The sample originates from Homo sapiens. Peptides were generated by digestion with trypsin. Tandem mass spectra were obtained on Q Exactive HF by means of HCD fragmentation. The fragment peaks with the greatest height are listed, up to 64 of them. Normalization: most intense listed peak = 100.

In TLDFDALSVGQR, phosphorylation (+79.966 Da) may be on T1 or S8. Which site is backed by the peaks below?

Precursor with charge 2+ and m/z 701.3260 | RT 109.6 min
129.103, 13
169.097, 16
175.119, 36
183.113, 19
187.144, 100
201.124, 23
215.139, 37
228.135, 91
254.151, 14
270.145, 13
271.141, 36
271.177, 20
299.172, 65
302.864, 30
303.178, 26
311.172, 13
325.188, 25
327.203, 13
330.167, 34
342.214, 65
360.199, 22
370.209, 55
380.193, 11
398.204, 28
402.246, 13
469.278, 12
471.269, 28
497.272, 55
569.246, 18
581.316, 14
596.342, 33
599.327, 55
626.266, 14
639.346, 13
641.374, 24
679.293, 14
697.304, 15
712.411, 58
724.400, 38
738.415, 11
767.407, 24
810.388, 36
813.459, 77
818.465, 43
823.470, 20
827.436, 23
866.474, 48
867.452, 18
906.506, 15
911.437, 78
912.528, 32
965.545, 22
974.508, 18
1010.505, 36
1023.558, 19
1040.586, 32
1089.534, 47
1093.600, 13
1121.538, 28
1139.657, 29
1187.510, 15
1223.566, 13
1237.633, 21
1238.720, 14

b2 at 215.139, b3 at 330.167 and y7 at 810.388: consistent with S8, not with T1. The modification is placed on S8, which gives TLDFDALS(+79.97)VGQR.

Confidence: 99%
Fragment annotation: 175.12 [y1] | 303.18 [y2] | 360.20 [y3] | 626.27 [y5] | 810.39 [y7] | 1187.51 [y10] | 215.14 [b2] | 330.17 [b3] | 641.37 [y6-H3PO4] | 712.41 [y7-H3PO4] | 827.44 [y8-H3PO4] | 974.51 [y9-H3PO4] | 1089.53 [y10-H3PO4] | 187.14 [a2]